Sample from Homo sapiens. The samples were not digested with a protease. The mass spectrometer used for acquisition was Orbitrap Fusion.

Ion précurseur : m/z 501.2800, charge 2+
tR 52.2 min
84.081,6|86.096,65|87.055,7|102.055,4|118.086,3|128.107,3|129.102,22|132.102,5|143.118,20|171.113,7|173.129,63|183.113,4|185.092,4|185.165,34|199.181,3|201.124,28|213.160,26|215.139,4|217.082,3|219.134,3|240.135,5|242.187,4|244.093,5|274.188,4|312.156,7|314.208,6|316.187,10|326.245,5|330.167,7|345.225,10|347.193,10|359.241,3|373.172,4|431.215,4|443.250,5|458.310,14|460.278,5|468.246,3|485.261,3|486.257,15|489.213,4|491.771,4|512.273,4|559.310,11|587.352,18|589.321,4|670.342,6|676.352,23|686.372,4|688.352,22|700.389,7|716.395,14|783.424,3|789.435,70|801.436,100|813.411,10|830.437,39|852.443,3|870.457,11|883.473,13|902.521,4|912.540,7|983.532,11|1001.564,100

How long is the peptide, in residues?
9 residues.

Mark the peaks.
y_1 +I (132.10) | y_2 +S (219.13) | y_3 +P (316.19) | y_4 +D (431.22) | y_5 +K (559.31) | y_6 +E (688.35) | y_7 +L (801.44) | b_2 +SI (201.12) | b_3 +L (314.21) | b_4 +E (443.25) | b_6 +KD (686.37) | b_7 +P (783.42) | b_8 +S (870.46) | y_6-H2O (670.34) | b_2-H2O (183.11) | b_8-H2O (852.44) | a_2 (173.13) | internal-EKD (373.17) | internal-LEKD (486.26) | Imm-K-NH3 (84.08) | Imm-L/I (86.10) | Imm-E (102.06)

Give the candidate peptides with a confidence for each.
{"SILEKDPSI": "high"}
Probable second peptide in the scan: GLNEEIARV (2+), giving y_1 (118.09) | b_2 (171.11) | y_2 (274.19) | y_3 (345.23) | y_4 (458.31) | y_5 (587.35) | y_6 (716.40) | y_7 (830.44)